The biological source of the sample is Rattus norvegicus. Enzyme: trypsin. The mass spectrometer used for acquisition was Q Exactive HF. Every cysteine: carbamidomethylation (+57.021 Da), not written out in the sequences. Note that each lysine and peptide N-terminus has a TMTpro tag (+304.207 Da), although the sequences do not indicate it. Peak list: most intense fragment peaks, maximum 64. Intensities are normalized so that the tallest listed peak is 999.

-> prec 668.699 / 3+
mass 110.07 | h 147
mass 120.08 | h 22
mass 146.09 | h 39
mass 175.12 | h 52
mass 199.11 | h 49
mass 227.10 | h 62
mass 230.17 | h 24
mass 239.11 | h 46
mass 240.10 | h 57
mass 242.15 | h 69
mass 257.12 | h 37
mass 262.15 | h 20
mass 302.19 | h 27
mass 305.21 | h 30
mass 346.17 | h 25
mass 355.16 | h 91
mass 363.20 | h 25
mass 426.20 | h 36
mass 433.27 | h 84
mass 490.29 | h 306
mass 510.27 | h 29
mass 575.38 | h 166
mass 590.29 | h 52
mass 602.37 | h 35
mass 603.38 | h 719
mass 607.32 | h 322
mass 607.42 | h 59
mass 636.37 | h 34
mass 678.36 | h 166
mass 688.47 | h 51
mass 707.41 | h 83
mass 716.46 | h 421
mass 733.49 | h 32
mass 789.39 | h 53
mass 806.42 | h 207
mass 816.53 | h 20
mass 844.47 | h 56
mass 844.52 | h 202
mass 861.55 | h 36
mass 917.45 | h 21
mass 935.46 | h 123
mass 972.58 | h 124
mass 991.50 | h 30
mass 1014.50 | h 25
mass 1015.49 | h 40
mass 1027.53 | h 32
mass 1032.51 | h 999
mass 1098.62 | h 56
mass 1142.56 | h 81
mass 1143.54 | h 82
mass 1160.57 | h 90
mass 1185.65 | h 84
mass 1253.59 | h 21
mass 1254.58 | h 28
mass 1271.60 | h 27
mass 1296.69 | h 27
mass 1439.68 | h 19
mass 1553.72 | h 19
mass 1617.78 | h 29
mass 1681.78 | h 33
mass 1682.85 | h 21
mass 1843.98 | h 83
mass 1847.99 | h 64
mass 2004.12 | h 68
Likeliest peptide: QGLLQQPEQAPFTSR (99%)
Formula: C82[13C]7H143N23[15N]2O27; Bond coverage: 14 of 14; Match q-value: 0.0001; Source protein: HECT domain E3 ubiquitin protein ligase 4 (Hectd4, A0A8I5ZZM0); Protein positions: 214-228; Protein's organism: Rattus norvegicus; Observed mass: 2003.075 Da
Matched peaks:
ion	m/z
y(9)+	1032.51
b(3)+	603.38
b(4)+	716.46
y(5)+	607.32
b(2)+	490.29
y(7)+	806.42
b(5)+	844.52
y(6)+	678.36
a(3)+	575.38
b(6)+	972.58
y(8)+	935.46
internal QPE	355.16
y(10)+	1160.57
b(1)+	433.27
y(10)-NH3+	1143.54
y(10)-H2O+	1142.56
internal LQ	242.15
internal PE	227.10
y(7)-NH3+	789.39
y(1)+	175.12
y(5)-NH3+	590.29
a(4)+	688.47
internal PE-CO	199.11
y(9)-NH3+	1015.49
internal QQ	257.12
internal PEQA	426.20
cleaved tag	305.21
y(4)+	510.27
y(11)-NH3+	1271.60
y(3)-NH3+	346.17
y(3)+	363.20
y(9)-H2O+	1014.50
immonium F	120.08
y(8)-H2O+	917.45
y(2)+	262.15
a(5)+	816.53